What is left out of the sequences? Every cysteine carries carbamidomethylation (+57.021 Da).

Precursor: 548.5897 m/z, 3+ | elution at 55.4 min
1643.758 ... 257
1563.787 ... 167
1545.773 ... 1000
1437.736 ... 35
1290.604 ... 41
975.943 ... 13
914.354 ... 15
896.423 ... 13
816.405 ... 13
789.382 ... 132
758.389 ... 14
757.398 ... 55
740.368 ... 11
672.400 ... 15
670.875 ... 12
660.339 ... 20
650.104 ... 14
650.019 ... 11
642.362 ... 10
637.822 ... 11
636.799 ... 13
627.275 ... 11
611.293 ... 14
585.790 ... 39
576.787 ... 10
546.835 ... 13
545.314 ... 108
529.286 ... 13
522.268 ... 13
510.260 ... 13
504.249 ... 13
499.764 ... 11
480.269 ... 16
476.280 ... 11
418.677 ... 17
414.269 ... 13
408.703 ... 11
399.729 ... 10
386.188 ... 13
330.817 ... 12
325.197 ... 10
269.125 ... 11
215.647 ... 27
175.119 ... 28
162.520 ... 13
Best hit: RVS(ph)FGLDEDDRVR
Confidence: 99%
Molecular formula: C65H107N22O26P | Explained intensity: 32% | Bonds covered: 6 of 12 | Source protein: MICOS complex subunit mic25a isoform X1 (chchd6a, A0A6P6J6F4) | Residues: 10-22
What each peak is: 175.119 = y1, 215.647 = y3++, 325.197 = b3-H3PO4, 386.188 = y6-H2O++, 529.286 = b5-H3PO4, 545.314 = y4, 611.293 = y10++, 636.799 = b11-H3PO4++, 660.339 = y5, 757.398 = b7-H3PO4, 789.382 = y6, 1290.604 = y11-H3PO4, 1643.758 = precursor

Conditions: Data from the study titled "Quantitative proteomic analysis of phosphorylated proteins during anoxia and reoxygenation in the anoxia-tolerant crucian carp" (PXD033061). Sample from Carassius carassius. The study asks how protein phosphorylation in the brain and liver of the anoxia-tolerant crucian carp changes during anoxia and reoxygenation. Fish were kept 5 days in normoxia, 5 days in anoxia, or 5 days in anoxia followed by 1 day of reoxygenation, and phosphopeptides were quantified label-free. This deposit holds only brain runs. Conditions of this sample: material: brain; extract: phosphopeptides (TiO2 enrichment). The protease used was trypsin. Instrument = Q Exactive.